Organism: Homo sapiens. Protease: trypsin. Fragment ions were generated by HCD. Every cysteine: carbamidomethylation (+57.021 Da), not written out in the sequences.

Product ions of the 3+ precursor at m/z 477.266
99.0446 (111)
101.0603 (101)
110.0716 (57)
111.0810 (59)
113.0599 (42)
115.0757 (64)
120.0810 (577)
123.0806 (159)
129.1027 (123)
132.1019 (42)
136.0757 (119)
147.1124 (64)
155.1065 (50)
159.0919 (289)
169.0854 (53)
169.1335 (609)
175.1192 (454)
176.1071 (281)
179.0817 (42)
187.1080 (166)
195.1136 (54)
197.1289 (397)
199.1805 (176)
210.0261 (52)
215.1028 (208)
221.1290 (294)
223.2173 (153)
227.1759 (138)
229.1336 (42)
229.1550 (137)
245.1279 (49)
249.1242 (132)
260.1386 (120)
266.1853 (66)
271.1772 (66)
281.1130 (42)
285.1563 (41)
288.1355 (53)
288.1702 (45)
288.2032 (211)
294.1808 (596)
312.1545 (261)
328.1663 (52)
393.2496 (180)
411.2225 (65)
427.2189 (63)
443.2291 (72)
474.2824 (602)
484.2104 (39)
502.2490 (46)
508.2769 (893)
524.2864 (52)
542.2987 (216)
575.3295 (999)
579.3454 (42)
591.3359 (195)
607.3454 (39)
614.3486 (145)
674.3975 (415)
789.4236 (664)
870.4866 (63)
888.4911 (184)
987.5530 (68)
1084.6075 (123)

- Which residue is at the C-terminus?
  R = arginine.

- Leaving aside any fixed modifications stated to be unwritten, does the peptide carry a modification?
  Yes, deamidation on N7.

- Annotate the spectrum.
  575.3295 -> y_4; 508.2769 -> int. PPVVN[Deamidated]; 789.4236 -> y_6; 169.1335 -> int. PV-28; 474.2824 -> y_3; 294.1808 -> int. PPV; 120.0810 -> imm. F; 175.1192 -> y_1; 674.3975 -> y_5; 197.1289 -> int. PV; 221.1290 -> a_2; 159.0919 -> imm. W; 542.2987 -> b_5; 288.2032 -> y_2; 215.1028 -> int. VN[Deamidated]; 591.3359 -> y_10^2; 888.4911 -> y_7; 393.2496 -> int. PPVV; 187.1080 -> int. VN[Deamidated]-28; 249.1242 -> b_2; 1084.6075 -> y_9; 260.1386 -> int. TW-28; 443.2291 -> b_4; 987.5530 -> y_8; 271.1772 -> y_2-17; 411.2225 -> int. PVVN[Deamidated]; 870.4866 -> y_7-18; 195.1136 -> int. PP; 288.1355 -> int. TW; 524.2864 -> b_5-18; 328.1663 -> b_3-18; 288.1702 -> y_4^2; 229.1336 -> y_3-17^2; 607.3454 -> int. PPVVN[Deamidated]V

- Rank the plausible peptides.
  - FTPPVVN[Deamidated]VTWLR (very high)

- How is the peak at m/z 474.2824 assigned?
  Assignment for m/z 474.2824: y_3, i.e. the last 3 residues (WLR), charge 1+.